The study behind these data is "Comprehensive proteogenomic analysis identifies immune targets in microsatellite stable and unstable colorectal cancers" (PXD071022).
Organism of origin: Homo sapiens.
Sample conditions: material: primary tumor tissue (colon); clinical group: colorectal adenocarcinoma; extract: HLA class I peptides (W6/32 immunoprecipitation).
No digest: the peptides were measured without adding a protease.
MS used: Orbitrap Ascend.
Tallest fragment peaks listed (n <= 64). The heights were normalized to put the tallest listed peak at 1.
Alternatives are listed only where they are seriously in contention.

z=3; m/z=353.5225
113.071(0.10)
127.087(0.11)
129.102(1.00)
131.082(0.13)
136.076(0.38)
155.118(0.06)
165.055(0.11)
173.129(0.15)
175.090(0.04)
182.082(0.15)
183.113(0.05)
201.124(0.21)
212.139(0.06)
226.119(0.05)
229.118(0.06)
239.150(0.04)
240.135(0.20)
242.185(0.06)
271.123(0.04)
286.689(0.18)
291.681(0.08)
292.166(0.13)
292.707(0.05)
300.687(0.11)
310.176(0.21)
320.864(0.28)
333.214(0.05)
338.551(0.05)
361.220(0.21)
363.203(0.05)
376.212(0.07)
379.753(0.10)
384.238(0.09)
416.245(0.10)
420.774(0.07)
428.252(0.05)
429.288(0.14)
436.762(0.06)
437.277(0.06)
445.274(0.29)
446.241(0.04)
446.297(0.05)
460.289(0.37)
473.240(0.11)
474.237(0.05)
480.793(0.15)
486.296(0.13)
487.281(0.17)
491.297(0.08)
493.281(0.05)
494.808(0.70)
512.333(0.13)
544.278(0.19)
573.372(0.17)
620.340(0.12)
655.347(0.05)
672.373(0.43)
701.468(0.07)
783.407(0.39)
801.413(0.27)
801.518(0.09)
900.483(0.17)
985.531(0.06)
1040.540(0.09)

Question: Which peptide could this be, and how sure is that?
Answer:
- GTVEKAYKY | 99%

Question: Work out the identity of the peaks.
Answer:
ion	m/z
y1	182.082
y2	310.176
y3	473.240
y4	544.278
y5	672.373
y6	801.413
y7	900.483
y2-H2O	292.166
y5-NH3	655.347
y6-H2O	783.407
b3-H2O	240.135
a2	131.082
int KAY	363.203
int VEKA	428.252
int KAYK	491.297
imm(Y)	136.076
Looks chimeric with: AMRKLVRSV, charge 3, m/z 353.89; its peaks: y3 361.220, y4 460.289, b4 487.281, y5 573.372, y6 701.468